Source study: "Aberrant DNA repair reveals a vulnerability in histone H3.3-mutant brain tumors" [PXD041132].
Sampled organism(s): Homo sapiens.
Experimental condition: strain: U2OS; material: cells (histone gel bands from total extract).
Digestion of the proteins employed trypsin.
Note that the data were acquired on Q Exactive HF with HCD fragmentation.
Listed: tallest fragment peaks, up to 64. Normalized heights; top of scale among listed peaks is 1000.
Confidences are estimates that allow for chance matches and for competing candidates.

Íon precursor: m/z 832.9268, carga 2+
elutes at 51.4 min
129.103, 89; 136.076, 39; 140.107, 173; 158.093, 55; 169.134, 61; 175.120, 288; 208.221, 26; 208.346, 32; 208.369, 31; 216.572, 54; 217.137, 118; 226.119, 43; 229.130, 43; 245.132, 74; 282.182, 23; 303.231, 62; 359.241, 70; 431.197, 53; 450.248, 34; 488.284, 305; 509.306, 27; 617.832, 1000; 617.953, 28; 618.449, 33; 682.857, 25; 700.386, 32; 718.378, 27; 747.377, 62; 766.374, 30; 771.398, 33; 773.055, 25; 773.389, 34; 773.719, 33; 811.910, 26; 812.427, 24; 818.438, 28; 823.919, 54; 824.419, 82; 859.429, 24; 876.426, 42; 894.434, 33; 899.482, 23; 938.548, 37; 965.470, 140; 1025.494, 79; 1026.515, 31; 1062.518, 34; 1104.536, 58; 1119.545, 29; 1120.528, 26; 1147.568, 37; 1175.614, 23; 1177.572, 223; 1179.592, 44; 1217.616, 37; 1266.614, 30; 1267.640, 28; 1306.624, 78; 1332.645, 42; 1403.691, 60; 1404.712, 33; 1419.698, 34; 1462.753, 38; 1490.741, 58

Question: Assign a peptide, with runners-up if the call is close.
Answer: IMADIRAQYDELAR
Probability correct: 99%
Could also be: none

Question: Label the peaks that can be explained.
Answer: 175.120 y1, 359.241 y3, 488.284 y4, 766.374 y6, 894.434 y7, 965.470 y8, 617.832 y10++, 245.132 b2, 431.197 b4, 700.386 b6, 899.482 b8, 450.248 b8++, 1177.572 b10, 1306.624 b11, 1419.698 b12, 1490.741 b13, 158.093 y1-NH3, 229.130 y2-NH3, 876.426 y7-H2O, 1104.536 y9-NH3, 1403.691 y12-NH3, 217.137 a2, 823.919 p-H2O++, 824.419 p-NH3++, 136.076 Imm-Y

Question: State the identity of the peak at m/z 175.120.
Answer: m/z 175.120 is identified as y1, representing the last residue (R), charge 1+.

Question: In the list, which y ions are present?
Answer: y1, y3, y4, y6, y7, y8 and y10.

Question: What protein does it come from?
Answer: Keratin, type I cytoskeletal 18 (KRT18, P05783), residues 248 to 261.